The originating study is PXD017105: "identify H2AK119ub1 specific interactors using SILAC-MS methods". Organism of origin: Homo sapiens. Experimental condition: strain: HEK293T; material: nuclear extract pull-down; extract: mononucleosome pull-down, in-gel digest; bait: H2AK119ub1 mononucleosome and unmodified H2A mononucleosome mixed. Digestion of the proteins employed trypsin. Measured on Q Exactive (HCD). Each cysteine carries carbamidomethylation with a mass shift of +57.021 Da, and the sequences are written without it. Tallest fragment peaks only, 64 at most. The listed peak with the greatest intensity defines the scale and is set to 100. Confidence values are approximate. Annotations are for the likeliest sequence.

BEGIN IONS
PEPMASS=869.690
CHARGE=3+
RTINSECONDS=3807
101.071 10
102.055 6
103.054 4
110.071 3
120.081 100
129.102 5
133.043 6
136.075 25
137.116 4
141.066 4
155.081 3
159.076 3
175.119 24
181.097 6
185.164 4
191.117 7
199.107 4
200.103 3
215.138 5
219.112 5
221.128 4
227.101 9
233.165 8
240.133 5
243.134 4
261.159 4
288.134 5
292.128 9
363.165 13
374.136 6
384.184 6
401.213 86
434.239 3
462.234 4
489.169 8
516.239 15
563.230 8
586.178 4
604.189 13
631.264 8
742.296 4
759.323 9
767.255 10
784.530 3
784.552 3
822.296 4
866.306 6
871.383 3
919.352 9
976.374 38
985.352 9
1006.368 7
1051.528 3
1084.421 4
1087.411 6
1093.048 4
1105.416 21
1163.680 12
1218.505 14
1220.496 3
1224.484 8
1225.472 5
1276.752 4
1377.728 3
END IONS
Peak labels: 101.071 imm Q, 102.055 imm E, 120.081 imm F, 133.043 imm C(cam), 136.075 imm Y, 141.066 internal GT-H2O, 159.076 internal GT, 175.119 y1, 191.117 a2, 199.107 internal PE-CO, 215.138 internal LE-CO, 219.112 b2, 227.101 internal PE, 233.165 internal FL-CO, 243.134 internal LE, 261.159 internal FL, 374.136 internal PEM(ox), 384.184 y3-NH3, 401.213 y3, 516.239 y4, 604.189 internal PEM(ox)DD, 631.264 y5, 742.296 y6-NH3, 759.323 y6, 767.255 internal PEM(ox)DDY, 822.296 b7, 919.352 y7, 976.374 y8, 985.352 b8, 1084.421 b9, 1087.411 y9-H2O, 1105.416 y9, 1218.505 y10, 1224.484 b11-H2O
Candidate peptides:
#1 FAPEM(ox)DDYVGTFLEGCQDDPER: firm
Chemical formula: C111H159N27O42S2
Monoisotopic mass: 2606.0577 Da
Share of listed intensity explained: 76%
Backbone bonds with an ion: 13 of 21
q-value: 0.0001